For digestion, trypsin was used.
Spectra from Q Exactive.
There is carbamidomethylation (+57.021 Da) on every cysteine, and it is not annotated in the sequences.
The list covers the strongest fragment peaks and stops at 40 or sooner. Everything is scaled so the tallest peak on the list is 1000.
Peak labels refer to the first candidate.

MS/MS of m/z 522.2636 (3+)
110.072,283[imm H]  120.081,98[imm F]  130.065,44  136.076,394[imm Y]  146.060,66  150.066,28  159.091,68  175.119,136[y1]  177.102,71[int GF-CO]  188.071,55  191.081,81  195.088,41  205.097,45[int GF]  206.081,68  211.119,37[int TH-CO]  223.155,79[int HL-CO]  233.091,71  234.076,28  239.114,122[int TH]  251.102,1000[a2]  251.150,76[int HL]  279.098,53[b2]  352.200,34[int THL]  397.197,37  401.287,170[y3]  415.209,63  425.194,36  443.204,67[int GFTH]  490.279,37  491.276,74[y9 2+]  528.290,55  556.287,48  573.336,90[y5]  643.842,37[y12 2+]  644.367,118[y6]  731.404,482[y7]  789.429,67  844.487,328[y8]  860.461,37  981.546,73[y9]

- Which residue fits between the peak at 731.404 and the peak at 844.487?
  Taking the difference yields 113.083, in agreement with leucine or isoleucine (L/I), residue mass 113.084.

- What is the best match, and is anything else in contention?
  1. DYGFTHLSAGDLLR	confident